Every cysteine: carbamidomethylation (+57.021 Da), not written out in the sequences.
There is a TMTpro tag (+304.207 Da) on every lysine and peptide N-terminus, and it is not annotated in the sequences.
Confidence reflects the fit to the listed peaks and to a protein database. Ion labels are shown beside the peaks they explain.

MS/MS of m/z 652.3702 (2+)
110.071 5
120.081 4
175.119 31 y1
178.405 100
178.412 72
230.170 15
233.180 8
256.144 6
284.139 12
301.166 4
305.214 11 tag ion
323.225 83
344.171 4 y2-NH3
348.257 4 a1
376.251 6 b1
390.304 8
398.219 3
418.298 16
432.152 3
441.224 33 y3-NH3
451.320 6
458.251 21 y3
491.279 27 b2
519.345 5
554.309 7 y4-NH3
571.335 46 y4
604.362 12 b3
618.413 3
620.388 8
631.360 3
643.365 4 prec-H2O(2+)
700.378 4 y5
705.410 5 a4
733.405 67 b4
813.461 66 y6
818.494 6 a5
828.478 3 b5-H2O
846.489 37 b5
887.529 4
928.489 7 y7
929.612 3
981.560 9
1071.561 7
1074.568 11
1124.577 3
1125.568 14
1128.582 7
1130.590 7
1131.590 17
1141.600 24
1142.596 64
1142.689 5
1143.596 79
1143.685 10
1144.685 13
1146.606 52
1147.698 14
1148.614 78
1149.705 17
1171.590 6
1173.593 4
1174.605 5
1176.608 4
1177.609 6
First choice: ADLELPWR (firm, 99%)
Modifications: only the fixed ones
Elemental formula: C54[13C]7H95N13[15N]2O16
Monoisotopic mass: 1302.7257 Da
Precursor mass error: +0.1 ppm
Share of listed intensity explained: 33%
Backbone bonds with an ion: 6 of 7
Protein: Proteasome activator complex subunit 4 (PSME4, Q14997)
Position in protein: 136-143
Taxon: Homo sapiens
Observed mass: 1302.726 Da

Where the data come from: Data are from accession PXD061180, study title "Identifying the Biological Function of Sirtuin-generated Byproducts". The sample analysed here came from Homo sapiens. Experimental condition: strain: HCT116; material: cell lysate; extract: soluble fraction after 48-58 °C heat gradient; multiplexed treatments: water control, O-acetyl-ADP-ribose, ADP-ribose, nicotinamide, NAD, AMP (1 mM each). Proteolysis was carried out with trypsin. Instrument: Orbitrap Fusion Lumos (fragmentation by HCD).